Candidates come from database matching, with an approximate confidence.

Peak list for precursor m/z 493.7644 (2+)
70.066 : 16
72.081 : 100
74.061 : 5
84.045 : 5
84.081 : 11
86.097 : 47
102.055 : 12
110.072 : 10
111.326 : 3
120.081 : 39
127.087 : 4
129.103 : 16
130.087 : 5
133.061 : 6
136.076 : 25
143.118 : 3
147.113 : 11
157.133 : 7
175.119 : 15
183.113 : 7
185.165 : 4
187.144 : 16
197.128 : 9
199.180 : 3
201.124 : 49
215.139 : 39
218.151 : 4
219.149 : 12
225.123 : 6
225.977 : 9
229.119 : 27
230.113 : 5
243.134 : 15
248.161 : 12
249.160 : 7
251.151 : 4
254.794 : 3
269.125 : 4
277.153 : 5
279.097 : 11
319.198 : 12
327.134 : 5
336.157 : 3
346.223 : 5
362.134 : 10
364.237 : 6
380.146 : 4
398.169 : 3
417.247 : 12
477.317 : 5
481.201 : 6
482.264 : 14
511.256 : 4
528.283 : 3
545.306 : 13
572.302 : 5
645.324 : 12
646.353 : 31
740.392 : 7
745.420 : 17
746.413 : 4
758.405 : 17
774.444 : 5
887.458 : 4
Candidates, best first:
#1 VELYYATK (prob. 0.99)
Modified residues: none
Calculated mass: 985.5120 Da
Error: +2.2 ppm
Share of listed intensity explained: 60%
Bond coverage: 7 of 7
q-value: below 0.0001
Measured neutral mass: 985.514 Da
Fragment matches:
70.066 : 16 "?"
72.081 : 100 "Imm-V"
74.061 : 5 "Imm-T"
84.045 : 5 "Imm-E-H2O"
84.081 : 11 "Imm-K-NH3"
86.097 : 47 "Imm-L/I"
102.055 : 12 "Imm-E"
110.072 : 10 "?"
111.326 : 3 "?"
120.081 : 39 "?"
127.087 : 4 "?"
129.103 : 16 "y1-H2O"
130.087 : 5 "y1-NH3"
133.061 : 6 "?"
136.076 : 25 "Imm-Y"
143.118 : 3 "?"
147.113 : 11 "y1"
157.133 : 7 "?"
175.119 : 15 "?"
183.113 : 7 "?"
185.165 : 4 "?"
187.144 : 16 "?"
197.128 : 9 "?"
199.180 : 3 "?"
201.124 : 49 "a2"
215.139 : 39 "internal EL-CO"
218.151 : 4 "?"
219.149 : 12 "?"
225.123 : 6 "internal EL-H2O"
225.977 : 9 "?"
229.119 : 27 "b2"
230.113 : 5 "?"
243.134 : 15 "internal EL"
248.161 : 12 "y2"
249.160 : 7 "internal LY-CO"
251.151 : 4 "?"
254.794 : 3 "?"
269.125 : 4 "?"
277.153 : 5 "internal LY"
279.097 : 11 "?"
319.198 : 12 "y3"
327.134 : 5 "internal YY"
336.157 : 3 "internal YAT"
346.223 : 5 "?"
362.134 : 10 "?"
364.237 : 6 "?"
380.146 : 4 "?"
398.169 : 3 "internal YYA"
417.247 : 12 "?"
477.317 : 5 "?"
481.201 : 6 "?"
482.264 : 14 "y4"
511.256 : 4 "internal LYYA"
528.283 : 3 "?"
545.306 : 13 "?"
572.302 : 5 "?"
645.324 : 12 "y5"
646.353 : 31 "?"
740.392 : 7 "y6-H2O"
745.420 : 17 "?"
746.413 : 4 "?"
758.405 : 17 "y6"
774.444 : 5 "?"
887.458 : 4 "y7"

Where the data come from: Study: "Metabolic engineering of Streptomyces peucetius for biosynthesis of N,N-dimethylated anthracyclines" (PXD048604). Source organism: Streptomyces peucetius subsp. caesius. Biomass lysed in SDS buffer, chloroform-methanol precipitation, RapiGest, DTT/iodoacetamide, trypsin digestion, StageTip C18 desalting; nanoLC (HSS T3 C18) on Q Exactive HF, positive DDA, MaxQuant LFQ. The peptides come from proteins digested with trypsin. Which instrument and fragmentation? Q Exactive HF and HCD.